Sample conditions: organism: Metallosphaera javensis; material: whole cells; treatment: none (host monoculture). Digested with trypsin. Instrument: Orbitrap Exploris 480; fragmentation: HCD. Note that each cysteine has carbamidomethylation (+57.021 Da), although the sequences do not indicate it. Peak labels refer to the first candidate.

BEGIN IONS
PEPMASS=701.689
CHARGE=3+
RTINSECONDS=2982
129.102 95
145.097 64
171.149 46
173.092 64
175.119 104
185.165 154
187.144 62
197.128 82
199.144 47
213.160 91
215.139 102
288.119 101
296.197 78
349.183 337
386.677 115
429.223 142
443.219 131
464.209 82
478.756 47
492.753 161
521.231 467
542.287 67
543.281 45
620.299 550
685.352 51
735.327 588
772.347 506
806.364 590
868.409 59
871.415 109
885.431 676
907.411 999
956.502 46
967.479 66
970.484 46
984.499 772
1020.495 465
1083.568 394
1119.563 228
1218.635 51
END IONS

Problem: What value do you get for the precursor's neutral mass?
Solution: 2102.045 Da [(m/z − 1.00728) × 3].

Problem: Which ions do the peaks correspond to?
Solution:
145.097  TA-CO internal
171.149  VV-CO internal
173.092  TA internal
175.119  y(1)
185.165  IV-CO internal
187.144  IT-CO internal
197.128  IT-H2O internal
199.144  VV internal
213.160  IV internal
215.139  IT internal
288.119  TAD internal
349.183  y(3)
386.677  b(7)^2
443.219  b(8)^2
464.209  y(4)
492.753  b(9)^2
521.231  y(5)
542.287  b(10)^2
543.281  b(5)
620.299  y(6)
735.327  y(7)
772.347  b(7)
806.364  y(8)
868.409  b(8)-NH3
885.431  b(8)
907.411  y(9)
956.502  a(9)
967.479  b(9)-NH3
984.499  b(9)
1020.495  y(10)
1083.568  b(10)
1119.563  y(11)
1218.635  y(12)

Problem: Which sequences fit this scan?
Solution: LGEKDNDIVVITADVGDSSR
Reliability: 99%

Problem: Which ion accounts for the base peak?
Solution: The ion y(9) accounts for m/z 907.411: the last 9 residues (TADVGDSSR), charge 1+.

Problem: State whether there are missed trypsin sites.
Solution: The chain stayed uncut after K4, which makes 1.